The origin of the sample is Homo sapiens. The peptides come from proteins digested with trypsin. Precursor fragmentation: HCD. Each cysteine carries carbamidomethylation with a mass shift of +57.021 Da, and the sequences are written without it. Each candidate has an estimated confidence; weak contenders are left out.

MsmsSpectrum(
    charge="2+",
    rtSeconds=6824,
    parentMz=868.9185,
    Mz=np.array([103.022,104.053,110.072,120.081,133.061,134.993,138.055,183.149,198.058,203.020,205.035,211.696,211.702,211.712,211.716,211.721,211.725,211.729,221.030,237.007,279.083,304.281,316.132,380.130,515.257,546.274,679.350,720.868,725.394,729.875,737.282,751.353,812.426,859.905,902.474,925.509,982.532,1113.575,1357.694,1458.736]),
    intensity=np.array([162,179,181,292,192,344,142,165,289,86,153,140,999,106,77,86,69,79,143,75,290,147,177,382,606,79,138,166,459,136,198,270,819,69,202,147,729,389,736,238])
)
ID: M(+15.99)MTPFMGISPLPGGER
Estimated confidence: 0.50
Next best: MM(+15.99)TPFMGISPLPGGER, probability 0.45
The peaks do not settle the modification site.
Taxon: Homo sapiens
Measured neutral mass: 1735.822 Da
What each peak is for the first candidate:
M immonium	104.053
F immonium	120.081
b2	279.083
b3-CH4SO	316.132
b3	380.130
y5	515.257
internal PFMGI	546.274
y13²⁺	679.350
y14-H2O²⁺	720.868
y7	725.394
y14²⁺	729.875
b6-H2O	737.282
y8	812.426
precursor-H2O²⁺	859.905
y9	925.509
y10	982.532
y11	1113.575
y13	1357.694
y14	1458.736